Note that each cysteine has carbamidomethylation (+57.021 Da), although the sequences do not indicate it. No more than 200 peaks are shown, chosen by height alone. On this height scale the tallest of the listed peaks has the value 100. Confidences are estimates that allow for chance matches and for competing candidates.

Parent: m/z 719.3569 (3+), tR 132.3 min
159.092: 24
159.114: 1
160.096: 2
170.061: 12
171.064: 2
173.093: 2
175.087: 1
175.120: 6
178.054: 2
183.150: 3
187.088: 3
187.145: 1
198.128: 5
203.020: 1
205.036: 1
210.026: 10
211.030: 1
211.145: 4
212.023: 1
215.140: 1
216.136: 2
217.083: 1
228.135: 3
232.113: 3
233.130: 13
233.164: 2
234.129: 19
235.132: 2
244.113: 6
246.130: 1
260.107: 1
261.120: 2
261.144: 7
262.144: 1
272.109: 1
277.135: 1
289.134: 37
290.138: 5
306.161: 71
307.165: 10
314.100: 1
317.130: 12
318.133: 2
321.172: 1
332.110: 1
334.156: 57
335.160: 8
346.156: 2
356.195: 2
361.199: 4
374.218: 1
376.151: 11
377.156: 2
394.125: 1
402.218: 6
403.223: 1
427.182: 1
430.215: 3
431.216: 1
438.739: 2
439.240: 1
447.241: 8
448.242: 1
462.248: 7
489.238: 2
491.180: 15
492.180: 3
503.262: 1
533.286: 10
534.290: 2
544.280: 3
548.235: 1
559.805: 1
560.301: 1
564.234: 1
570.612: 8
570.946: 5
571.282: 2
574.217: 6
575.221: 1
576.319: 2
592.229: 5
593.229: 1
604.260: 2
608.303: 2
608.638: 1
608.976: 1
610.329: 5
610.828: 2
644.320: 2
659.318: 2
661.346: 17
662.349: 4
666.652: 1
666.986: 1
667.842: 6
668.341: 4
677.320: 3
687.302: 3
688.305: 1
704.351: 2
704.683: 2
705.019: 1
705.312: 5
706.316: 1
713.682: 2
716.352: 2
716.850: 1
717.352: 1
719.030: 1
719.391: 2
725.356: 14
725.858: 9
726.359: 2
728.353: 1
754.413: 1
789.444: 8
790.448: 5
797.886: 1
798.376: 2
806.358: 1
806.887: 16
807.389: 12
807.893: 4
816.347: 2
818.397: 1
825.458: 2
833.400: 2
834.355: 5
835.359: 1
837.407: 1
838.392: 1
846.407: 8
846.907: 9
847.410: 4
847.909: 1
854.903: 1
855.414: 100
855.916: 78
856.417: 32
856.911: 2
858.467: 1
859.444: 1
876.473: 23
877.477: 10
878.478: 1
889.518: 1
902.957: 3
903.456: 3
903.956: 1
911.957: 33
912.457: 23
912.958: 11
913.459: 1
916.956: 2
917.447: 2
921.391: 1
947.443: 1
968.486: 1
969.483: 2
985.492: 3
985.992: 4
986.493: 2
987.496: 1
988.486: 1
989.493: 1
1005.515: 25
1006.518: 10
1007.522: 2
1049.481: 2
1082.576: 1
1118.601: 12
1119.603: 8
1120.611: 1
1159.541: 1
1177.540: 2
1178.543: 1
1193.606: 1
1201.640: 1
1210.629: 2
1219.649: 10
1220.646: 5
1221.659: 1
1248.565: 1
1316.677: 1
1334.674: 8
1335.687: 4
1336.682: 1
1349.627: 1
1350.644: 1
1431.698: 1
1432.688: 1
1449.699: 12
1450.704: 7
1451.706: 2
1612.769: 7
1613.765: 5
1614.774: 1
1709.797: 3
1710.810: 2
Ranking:
1. WFLPYDDTLESKQATWR - confident, 99%
Mods: none; Elemental formula: C101H142N24O29; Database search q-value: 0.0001; Precursor neutral mass: 2155.049 Da; Stretches of unproven order: none
Explained peaks:
- 855.414: y14(2+)
- 855.916: y14(2+) isotope
- 306.161: a2
- 334.156: b2
- 911.957: y15(2+)
- 856.417: y14(2+) 2nd isotope
- 1005.515: y8
- 159.092: imm(W)
- 876.473: y7
- 912.457: y15(2+) isotope
- 661.346: y5
- 806.887: y13(2+)
- 491.180: internal PYDD
- 725.356: y12(2+)
- 1449.699: y12
- 807.389: y13(2+) isotope
- 1118.601: y9
- 376.151: internal PYD
- 912.958: y15(2+) 2nd isotope
- 1006.518: y8 isotope
- 1219.649: y10
- 533.286: y4
- 307.165: a2 isotope
- 877.477: y7 isotope
- 725.858: y12(2+) isotope
- 846.907: y14-H2O(2+) isotope
- 335.160: b2 isotope
- 846.407: y14-H2O(2+)
- 1334.674: y11
- 447.241: b3
- 570.612: y14(3+)
- 1119.603: y9 isotope
- 789.444: y6
- 1450.704: y12 isotope
- 1612.769: y13
- 462.248: y3
- 667.842: y11(2+)
- 175.120: y1
- 610.329: y10(2+)
- 570.946: y14(3+) isotope
- 1220.646: y10 isotope
- 592.229: internal PYDDT
- 790.448: y6 isotope
- 1613.765: y13 isotope
- 705.312: internal PYDDTL
- 847.410: y14-H2O(2+) 2nd isotope
- 807.893: y13(2+) 2nd isotope
- 361.199: y2
- 1335.687: y11 isotope
- 985.992: y16(2+) isotope
- 668.341: y11(2+) isotope
- 662.349: y5 isotope
- 211.145: internal LP
- 183.150: internal LP-CO
- 903.456: y15-H2O(2+) isotope
- 902.957: y15-H2O(2+)
- 492.180: internal PYDD isotope
- 985.492: y16(2+)
- 438.739: y7(2+)
- 1451.706: y12 2nd isotope
- 571.282: y14(3+) 2nd isotope
- 610.828: y10(2+) isotope
- 716.352: y12-H2O(2+)
- 534.290: y4 isotope
- 986.493: y16(2+) 2nd isotope
- 1007.522: y8 2nd isotope
- 798.376: y13-NH3(2+)
- 856.911: y14(2+) 3rd isotope
- 713.682: precursor-NH3(3+)
- 160.096: imm(W) isotope
- 216.136: internal SK
- 608.303: y15(3+)
- 489.238: internal LPYD
- 726.359: y12(2+) 2nd isotope
- 173.093: internal AT
- 377.156: internal PYD isotope
- 644.320: y5-NH3
- 706.316: internal PYDDTL isotope
- 1614.774: y13 2nd isotope
- 988.486: y8-NH3
- 913.459: y15(2+) 3rd isotope
- 878.478: y7 2nd isotope
- 439.240: y7(2+) isotope
- 608.638: y15(3+) isotope
- 1431.698: y12-H2O
- 847.909: y14-H2O(2+) 3rd isotope
- 448.242: b3 isotope
- 332.110: internal DDT
- 431.216: internal TLES
- 903.956: y15-H2O(2+) 2nd isotope
- 858.467: y7-H2O
- 1201.640: y10-H2O
- 1120.611: y9 2nd isotope
- 797.886: y13-H2O(2+)
- 716.850: y12-H2O(2+) isotope
- 859.444: y7-NH3
- 1221.659: y10 2nd isotope
- 394.125: internal YDD
- 217.083: internal DT
- 1336.682: y11 2nd isotope
- 608.976: y15(3+) 2nd isotope
- 215.140: internal TL
- 593.229: internal PYDDT isotope
- 717.352: y12-H2O(2+) 2nd isotope
- 503.262: y8(2+)
- 187.145: internal TL-CO
- 989.493: y8-NH3 isotope
- 1316.677: y11-H2O
- 559.805: y9(2+)
- 314.100: internal DDT-H2O

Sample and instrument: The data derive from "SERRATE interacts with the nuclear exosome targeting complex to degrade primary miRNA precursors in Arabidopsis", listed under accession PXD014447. This sample is of Arabidopsis thaliana origin. Digestion was done with trypsin. The mass spectrometer was Q Exactive.